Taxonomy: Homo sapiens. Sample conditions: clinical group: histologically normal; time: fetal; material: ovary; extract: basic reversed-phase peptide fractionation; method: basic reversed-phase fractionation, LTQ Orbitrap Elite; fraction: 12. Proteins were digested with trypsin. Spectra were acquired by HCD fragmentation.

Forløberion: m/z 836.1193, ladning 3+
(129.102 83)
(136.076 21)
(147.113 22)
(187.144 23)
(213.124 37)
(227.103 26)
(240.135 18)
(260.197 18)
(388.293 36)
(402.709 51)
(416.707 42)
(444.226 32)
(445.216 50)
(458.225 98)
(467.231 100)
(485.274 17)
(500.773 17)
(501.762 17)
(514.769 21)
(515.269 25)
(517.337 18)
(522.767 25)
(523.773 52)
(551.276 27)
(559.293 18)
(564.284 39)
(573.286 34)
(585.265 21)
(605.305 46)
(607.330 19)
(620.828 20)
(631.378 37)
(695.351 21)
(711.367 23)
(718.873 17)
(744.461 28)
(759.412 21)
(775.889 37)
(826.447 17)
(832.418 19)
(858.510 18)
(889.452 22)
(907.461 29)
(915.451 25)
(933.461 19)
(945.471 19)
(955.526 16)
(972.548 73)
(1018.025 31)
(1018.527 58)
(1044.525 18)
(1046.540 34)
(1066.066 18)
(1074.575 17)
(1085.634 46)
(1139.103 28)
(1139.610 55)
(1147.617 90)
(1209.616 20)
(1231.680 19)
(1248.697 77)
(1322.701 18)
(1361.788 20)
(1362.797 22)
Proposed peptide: (ac)-AVPETRPNHTIYINNLNEKIK (secure)
Modified residues: acetylation on the N-terminus | Matched intensity: 49% | Protein match: U1 small nuclear ribonucleoprotein A (SNRPA, P09012) | Order not fixed by the main ion series: A1-V2, P3-N8
Peaks accounted for: y1 (147.113), y2 (260.197), y3 (388.293), y4 (517.337), y5 (631.378), y6 (744.461), y7 (858.510), y8 (972.548), y9 (1085.634), y10 (1248.697), y11 (1361.788), y19 2+ (1147.617), b2 (213.124), b8 (907.461), b9 (1044.525), b9 2+ (522.767), b10 2+ (573.286), b12 2+ (711.367), y1-H2O (129.102), y8-NH3 (955.526), y10-NH3 (1231.680), y19-NH3 2+ (1139.103), b8-H2O (889.452), b10-H2O 2+ (564.284), b11-H2O 2+ (620.828), int(LNEK) (485.274), int(PETRPN) (695.351), imm(Y) (136.076), y19-NH3 2+ isotope (1139.610), y11 isotope (1362.797)